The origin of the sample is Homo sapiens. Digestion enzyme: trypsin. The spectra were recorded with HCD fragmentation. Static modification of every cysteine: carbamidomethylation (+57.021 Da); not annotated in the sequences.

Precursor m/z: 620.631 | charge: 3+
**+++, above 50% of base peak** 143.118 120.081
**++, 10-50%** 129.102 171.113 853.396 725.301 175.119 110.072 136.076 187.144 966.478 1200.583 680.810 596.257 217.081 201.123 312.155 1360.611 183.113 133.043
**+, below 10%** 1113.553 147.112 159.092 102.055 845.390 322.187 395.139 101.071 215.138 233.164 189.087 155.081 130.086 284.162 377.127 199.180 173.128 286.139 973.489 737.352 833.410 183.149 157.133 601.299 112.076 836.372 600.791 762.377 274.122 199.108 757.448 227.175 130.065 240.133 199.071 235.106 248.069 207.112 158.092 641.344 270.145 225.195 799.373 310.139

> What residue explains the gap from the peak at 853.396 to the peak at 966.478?
Gap: 113.082 | Match: leucine or isoleucine (L/I) | Residue mass: 113.084

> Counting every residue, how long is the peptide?
Residues: 15.

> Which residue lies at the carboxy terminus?
R (arginine).

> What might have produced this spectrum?
AVDTICSFLKENCFR, 0.99

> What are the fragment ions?
ion	m/z
y1 +R	175.119
y2 +F	322.187
y4 +NC	596.257
y5 +E	725.301
y6 +K	853.396
y7 +L	966.478
y8 +F	1113.553
y9 +S	1200.583
y9^2	600.791
y10 +C	1360.611
y10^2	680.810
y11^2 +I	737.352
y13^2 +DT	845.390
b2 +AV	171.113
b3 +D	286.139
y1-NH3	158.092
y6-NH3	836.372
a2	143.118
internal-TI-CO	187.144
internal-DT-CO	189.087
internal-DT-H2O	199.071
internal-SF-CO	207.112
internal-TI	215.138
internal-DT	217.081
internal-SF	235.106
internal-CS	248.069
internal-IC	274.122
internal-CSF-H2O	377.127
internal-CSF	395.139
imm E	102.055
imm F	120.081
imm C(cam)	133.043